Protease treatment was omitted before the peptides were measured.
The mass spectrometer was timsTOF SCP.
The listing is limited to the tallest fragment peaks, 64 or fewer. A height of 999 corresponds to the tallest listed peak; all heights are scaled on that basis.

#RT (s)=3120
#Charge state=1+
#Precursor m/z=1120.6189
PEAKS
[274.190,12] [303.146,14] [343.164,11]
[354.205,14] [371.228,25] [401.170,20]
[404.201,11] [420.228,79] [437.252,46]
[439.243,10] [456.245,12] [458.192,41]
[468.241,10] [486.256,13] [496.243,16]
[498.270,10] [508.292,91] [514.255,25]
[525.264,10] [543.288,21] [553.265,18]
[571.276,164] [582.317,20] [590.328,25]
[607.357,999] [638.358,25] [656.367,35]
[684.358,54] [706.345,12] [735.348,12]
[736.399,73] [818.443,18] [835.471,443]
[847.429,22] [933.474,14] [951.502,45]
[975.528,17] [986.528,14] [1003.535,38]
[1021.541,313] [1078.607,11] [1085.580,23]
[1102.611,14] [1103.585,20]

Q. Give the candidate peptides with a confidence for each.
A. GLDIDGIYRV (almost certain)

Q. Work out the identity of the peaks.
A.
y_2 274.190
y_3 437.252
y_5 607.357
y_7 835.471
b_5 514.255
b_6 571.276
b_7 684.358
b_8 847.429
b_9 1003.535
y_5-NH3 590.328
y_7-NH3 818.443
y_8-NH3 933.474
b_5-H2O 496.243
b_6-H2O 553.265
a_5 486.256
a_6 543.288
a_7 656.367
a_9 975.528
p-H2O 1102.611
p-NH3 1103.585
int(DIDG) 401.170

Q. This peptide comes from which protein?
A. Rho GTPase-activating protein 12 (ARHGAP12, Q8IWW6), residues 684 to 693.